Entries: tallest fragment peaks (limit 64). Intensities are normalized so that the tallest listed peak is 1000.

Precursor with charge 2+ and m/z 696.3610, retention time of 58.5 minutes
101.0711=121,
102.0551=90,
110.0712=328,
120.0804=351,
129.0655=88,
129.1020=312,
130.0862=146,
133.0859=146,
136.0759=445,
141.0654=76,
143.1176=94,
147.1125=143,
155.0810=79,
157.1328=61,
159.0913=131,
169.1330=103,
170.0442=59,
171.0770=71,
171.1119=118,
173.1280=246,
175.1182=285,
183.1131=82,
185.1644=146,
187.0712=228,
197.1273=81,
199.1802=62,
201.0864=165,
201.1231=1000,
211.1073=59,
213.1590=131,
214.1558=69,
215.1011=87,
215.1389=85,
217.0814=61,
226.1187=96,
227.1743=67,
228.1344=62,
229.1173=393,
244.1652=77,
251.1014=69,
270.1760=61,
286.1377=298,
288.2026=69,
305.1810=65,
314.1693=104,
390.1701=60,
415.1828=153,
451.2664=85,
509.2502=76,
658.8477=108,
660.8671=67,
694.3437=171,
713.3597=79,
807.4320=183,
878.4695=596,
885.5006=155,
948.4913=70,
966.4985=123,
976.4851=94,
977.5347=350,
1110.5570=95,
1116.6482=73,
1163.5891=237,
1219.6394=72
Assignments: 201.1231 = a2; 878.4695 = y7; 136.0759 = Y immonium; 229.1173 = b2; 977.5347 = y8; 286.1377 = b3; 175.1182 = y1; 1163.5891 = y10; 187.0712 = GE internal; 807.4320 = y6; 694.3437 = y5; 415.1828 = b4; 171.1119 = LG internal; 143.1176 = LG-CO internal; 102.0551 = E immonium; 451.2664 = y3; 288.2026 = y2; 228.1344 = LN internal; 211.1073 = b2-H2O
Putative IDs:
- DLGEVALNEYLR - firm
Modifications: none | Elemental formula: C61H98N16O21 | Theoretical neutral mass: 1390.7092 Da | Mass error: -1.3 ppm | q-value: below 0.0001 | Stretches of unproven order: D1-L2, N8-E9

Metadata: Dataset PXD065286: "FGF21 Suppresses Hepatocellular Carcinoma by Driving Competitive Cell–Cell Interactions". Sampled organism(s): Canis lupus familiaris. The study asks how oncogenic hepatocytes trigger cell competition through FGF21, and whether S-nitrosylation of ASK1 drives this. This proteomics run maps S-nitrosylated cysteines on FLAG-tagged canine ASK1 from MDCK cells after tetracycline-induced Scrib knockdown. Recorded for this sample: strain: MDCK; material: cells; genotype: FLAG-tagged ASK1 stable expression with tetracycline-inducible Scrib shRNA; extract: biotin switch, anti-FLAG immunoprecipitation of ASK1, trypsin digest. Digest: trypsin. Instrument for these spectra: Q Exactive.